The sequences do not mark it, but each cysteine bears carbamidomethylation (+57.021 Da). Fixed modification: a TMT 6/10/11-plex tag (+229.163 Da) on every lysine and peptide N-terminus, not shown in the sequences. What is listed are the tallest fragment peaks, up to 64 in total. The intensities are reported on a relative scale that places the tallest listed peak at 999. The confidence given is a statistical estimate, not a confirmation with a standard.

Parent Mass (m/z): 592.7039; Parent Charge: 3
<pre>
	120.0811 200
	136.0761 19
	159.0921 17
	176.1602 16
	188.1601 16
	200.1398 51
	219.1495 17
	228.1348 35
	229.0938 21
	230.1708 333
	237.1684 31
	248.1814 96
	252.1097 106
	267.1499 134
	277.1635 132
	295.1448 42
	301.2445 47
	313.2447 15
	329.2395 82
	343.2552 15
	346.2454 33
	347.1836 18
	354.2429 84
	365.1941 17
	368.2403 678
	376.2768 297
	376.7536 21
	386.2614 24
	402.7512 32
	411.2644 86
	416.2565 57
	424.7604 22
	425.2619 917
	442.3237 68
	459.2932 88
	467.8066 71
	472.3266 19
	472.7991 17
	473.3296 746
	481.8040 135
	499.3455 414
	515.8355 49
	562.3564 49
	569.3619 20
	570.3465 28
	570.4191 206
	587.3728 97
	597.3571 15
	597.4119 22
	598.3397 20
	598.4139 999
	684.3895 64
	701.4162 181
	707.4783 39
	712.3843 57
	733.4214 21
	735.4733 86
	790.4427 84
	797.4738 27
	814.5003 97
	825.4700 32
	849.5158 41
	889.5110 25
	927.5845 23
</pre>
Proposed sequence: VLGVHNLLNNPK 99%
Monoisotopic mass: 1775.0823 Da | Backbone bonds with an ion: 11 of 11 | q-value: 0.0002 | Source protein: Tropomodulin-2 (Tmod2, Q9JKK7) | Residues: 137-148 | Species: Mus musculus | Neutral mass: 1775.090 Da | Order taken from the database: none
Fragment annotation:
int. NL-CO	200.1398
int. NL	228.1348
int. NN	229.0938
whole tag	230.1708
y2^2	237.1684
int. HN	252.1097
a1	301.2445
b1	329.2395
int. HNL	365.1941
b5^2	368.2403
y1	376.2768
b6-H2O^2	416.2565
b6^2	425.2619
b2	442.3237
b7-H2O^2	472.7991
y2	473.3296
b7^2	481.8040
b3	499.3455
y3-H2O	569.3619
y3-NH3	570.3465
a4	570.4191
y3	587.3728
b4	598.4139
y4-NH3	684.3895
y4	701.4162
a5	707.4783
b5	735.4733
y5-NH3	797.4738
y5	814.5003
b6	849.5158
y6	927.5845

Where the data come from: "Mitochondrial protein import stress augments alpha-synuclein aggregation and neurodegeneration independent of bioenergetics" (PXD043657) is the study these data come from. Sample source (organism): Mus musculus. Triton X-100 insoluble spinal cord fraction, EasyPep trypsin/Lys-C digestion, TMT labelling, pooled, high-pH reversed-phase fractionation into 8 fractions, 135 min nanoLC gradient, Orbitrap Fusion Lumos, MS2 at 50k resolution. Experimental condition: material: spinal cord, Triton X-100 insoluble fraction; extract: 0.5% Triton X-100 insoluble fraction. Digest: trypsin. MS/MS acquired on Orbitrap Fusion Lumos.